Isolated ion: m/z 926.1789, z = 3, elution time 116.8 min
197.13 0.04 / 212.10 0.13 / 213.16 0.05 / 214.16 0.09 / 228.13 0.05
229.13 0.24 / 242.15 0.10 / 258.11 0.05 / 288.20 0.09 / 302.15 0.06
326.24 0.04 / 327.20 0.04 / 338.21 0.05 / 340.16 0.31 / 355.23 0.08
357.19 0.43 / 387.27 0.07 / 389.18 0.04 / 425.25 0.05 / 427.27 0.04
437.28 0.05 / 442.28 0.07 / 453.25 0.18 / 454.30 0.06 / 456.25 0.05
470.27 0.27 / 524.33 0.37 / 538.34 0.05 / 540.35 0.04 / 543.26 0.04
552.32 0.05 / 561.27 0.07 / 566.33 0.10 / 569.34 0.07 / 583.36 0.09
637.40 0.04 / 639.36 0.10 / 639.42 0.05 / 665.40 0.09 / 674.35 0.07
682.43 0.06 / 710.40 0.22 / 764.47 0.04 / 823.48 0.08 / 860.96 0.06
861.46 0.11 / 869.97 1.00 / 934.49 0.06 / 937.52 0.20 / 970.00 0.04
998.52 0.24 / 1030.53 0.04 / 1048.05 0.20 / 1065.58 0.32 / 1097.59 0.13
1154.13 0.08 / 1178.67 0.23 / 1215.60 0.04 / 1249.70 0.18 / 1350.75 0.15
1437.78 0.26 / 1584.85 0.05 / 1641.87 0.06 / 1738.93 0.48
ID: GK(carb)QIIVVGAEPGFSTAIQNIADHVIR (strong, 90%)
Monoisotopic mass: 2775.5032 Da
Error: +4.2 ppm
Share of listed intensity explained: 91%
Precursor neutral mass: 2775.515 Da
Stretches of unproven order: G1-K2, I25-R26
Identified fragments: b2-NH3+ = 212.10; int IV = 213.16; int QI-CO = 214.16; int NI = 228.13; b2+ = 229.13; int QI = 242.15; int GAE = 258.11; y2+ = 288.20; int PGF = 302.15; int IIV = 326.24; int VVGA = 327.20; b3-NH3+ = 340.16; int QII = 355.23; b3+ = 357.19; y3+ = 387.27; int PGFS = 389.18; a4+ = 442.28; b4-NH3+ = 453.25; int QIIV = 454.30; b4+ = 470.27; y4+ = 524.33; int PGFSTA = 561.27; b5-NH3+ = 566.33; b5+ = 583.36; y5+ = 639.36; b6-NH3+ = 665.40; b6+ = 682.43; y6+ = 710.40; b7-NH3+ = 764.47; y7+ = 823.48; y16-H2O++ = 860.96; y16-NH3++ = 861.46; y16++ = 869.97; y17++ = 934.49; y8+ = 937.52; y18++ = 970.00; y19++ = 998.52; y20++ = 1048.05; y9+ = 1065.58; y21++ = 1097.59; y22++ = 1154.13; y10+ = 1178.67; y11+ = 1249.70; y12+ = 1350.75; y13+ = 1437.78; y14+ = 1584.85; y15+ = 1641.87; y16+ = 1738.93

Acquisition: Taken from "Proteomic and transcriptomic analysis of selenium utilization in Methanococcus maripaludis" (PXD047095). The biological material was derived from Methanococcus maripaludis. Experimental condition: strain: JJ (DSM 2067); genome: CP026606; material: cells; medium: McSe medium. The digesting enzyme was trypsin. Acquisition details: instrument Q Exactive, fragmentation HCD.